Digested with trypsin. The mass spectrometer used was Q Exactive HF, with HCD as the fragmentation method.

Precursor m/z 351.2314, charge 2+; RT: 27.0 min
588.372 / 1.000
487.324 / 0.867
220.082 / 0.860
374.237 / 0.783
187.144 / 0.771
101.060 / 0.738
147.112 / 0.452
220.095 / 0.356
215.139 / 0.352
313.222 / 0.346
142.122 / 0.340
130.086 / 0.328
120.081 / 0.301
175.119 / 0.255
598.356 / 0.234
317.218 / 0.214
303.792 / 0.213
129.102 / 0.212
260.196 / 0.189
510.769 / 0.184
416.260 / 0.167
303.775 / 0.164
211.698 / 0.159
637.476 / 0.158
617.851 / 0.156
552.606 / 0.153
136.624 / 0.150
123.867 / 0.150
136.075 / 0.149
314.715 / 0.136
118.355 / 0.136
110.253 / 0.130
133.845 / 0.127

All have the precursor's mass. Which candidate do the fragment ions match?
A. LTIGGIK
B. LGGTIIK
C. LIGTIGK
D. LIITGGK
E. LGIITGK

Best fit: A
Match counts for b and y ions: 7 for A, 3 for B, 3 for C, 2 for D and 2 for E.

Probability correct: 99%
Identified fragments:
588.372  y6
487.324  y5
374.237  y4
187.144  a2
147.112  y1
215.139  b2
130.086  y1-NH3
317.218  y3
129.102  y1-H2O
260.196  y2